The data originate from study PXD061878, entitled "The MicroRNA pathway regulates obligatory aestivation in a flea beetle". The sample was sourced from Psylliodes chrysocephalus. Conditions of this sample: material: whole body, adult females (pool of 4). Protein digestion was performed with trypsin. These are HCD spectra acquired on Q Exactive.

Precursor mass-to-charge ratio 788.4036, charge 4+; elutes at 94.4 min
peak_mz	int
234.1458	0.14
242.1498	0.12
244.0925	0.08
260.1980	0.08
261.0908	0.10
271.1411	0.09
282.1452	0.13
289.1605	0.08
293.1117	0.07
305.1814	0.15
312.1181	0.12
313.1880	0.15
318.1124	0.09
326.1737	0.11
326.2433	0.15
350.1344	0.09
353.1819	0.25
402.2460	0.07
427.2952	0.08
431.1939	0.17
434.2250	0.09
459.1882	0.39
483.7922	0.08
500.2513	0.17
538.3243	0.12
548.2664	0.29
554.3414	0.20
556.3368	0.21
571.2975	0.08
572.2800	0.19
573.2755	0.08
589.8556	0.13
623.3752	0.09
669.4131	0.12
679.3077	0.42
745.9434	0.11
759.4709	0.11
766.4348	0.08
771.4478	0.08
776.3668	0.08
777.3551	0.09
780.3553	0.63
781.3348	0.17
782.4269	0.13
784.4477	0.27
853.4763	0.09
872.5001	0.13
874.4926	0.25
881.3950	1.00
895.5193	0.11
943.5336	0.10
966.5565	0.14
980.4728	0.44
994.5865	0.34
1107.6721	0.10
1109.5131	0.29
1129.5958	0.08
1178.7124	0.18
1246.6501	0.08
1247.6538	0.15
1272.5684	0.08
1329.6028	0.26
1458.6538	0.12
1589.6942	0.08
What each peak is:
* 234.15 = y2
* 242.15 = LQ internal
* 244.09 = NE internal
* 261.09 = ME internal
* 271.14 = QAA internal
* 293.11 = YE internal
* 305.18 = y3
* 313.19 = ALQ internal
* 318.11 = MEG internal
* 326.17 = IDP internal
* 326.24 = b3
* 350.13 = EGY internal
* 427.30 = b4
* 434.23 = y4
* 538.32 = b5-H2O
* 548.27 = y5
* 556.34 = b5
* 669.41 = b6
* 679.31 = y6
* 766.43 = b7-H2O
* 780.36 = y7
* 784.45 = b7
* 881.40 = y8
* 980.47 = y9
* 994.59 = b9
* 1107.67 = b10
* 1109.51 = y10
* 1178.71 = b11
* 1272.57 = y11
* 1329.60 = y12
* 1458.65 = y13
* 1589.69 = y14
Likeliest peptide: VLITEIDPIIALQAAMEGYEVTTMNEASK - 0.99
PTMs: none; Chemical formula: C138H228N32O47S2; Explained intensity: 61%; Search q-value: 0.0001; Species: Psylliodes chrysocephalus; Neutral mass: 3149.585 Da
Apparently also in the isolation window: EVAAFAQFGSDLDAATQQLLNR/3 at m/z 789.07, with y2 289.16, y3 402.25, y6 771.45, y7 872.50, y8 943.53, y10 1129.60